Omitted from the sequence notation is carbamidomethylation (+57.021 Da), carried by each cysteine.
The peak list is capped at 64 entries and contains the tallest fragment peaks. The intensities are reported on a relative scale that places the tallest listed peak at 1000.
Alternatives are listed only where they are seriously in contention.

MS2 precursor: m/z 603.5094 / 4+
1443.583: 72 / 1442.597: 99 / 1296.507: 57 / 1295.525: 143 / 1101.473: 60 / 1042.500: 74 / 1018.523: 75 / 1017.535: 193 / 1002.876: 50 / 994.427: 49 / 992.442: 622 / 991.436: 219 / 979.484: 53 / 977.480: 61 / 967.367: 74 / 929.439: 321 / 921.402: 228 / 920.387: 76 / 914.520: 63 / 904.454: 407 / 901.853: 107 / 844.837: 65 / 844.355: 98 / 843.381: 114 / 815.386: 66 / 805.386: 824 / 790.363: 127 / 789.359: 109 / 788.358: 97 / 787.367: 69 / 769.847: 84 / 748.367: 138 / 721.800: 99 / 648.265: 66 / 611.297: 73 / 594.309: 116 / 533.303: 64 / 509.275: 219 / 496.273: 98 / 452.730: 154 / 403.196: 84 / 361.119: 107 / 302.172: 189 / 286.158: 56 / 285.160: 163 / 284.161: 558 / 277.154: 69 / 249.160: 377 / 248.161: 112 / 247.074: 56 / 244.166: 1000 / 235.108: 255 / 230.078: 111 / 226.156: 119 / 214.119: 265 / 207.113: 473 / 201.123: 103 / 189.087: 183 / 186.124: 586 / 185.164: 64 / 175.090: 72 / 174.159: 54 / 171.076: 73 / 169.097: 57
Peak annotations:
m/z 244.166: y(2) +PK
m/z 769.847: y(13)^2
m/z 843.381: y(14)^2 +F
m/z 235.108: b(2) +YA
m/z 226.156: y(2)-18
m/z 207.113: a(2)
First choice: YAMDNMFGDENREDHINDPK, probability 60%; alternatively something else, probability 40%
Measured neutral mass: 2410.008 Da
Further peaks fit a co-eluting peptide: STLVGHDTFTK (2+, m/z 603.31): b(2) 189.087, y(2) 248.161, b(3) 302.172, y(4) 496.273, y(6) 748.367, y(7) 805.386, y(8) 904.454, y(9) 1017.535

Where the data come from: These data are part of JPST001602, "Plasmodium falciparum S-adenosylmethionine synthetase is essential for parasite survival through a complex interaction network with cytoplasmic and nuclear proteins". Sample details: organism: Plasmodium falciparum; strain: NF54; extract: streptavidin pull-down of biotinylated proteins; method: nanoLC-MS/MS Orbitrap Exploris 480 DDA positive mode. The protein sample was treated with trypsin for digestion. The peptide ions were fragmented by HCD.